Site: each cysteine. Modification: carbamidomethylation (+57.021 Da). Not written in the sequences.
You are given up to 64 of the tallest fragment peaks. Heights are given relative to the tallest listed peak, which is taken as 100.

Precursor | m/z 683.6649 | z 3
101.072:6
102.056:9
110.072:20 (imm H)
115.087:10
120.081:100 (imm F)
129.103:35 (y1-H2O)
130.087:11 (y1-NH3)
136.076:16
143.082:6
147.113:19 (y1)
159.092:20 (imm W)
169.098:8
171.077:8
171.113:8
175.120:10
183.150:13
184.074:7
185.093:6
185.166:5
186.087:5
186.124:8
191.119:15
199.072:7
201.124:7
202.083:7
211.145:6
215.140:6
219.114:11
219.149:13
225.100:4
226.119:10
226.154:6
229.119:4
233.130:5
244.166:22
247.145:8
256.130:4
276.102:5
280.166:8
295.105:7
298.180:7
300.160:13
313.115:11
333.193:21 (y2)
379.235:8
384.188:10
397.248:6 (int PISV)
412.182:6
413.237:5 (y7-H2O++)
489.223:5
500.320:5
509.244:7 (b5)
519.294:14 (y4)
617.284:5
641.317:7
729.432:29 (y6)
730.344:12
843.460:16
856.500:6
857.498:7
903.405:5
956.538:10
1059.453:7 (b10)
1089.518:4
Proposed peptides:
  GSNIHSFDSNFNPISVWK	90%
Precursor error: -1.1 ppm; Explained intensity: 41%; Bond coverage: 6 of 17; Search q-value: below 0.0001; Residues the ladder does not order: G1-H5, S6-N10, F11-N12, P13-I14, S15-V16

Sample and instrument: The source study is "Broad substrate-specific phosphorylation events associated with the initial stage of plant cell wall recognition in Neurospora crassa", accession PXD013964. Organism: Neurospora crassa. Protease for the digest: trypsin. Data were collected on Q Exactive.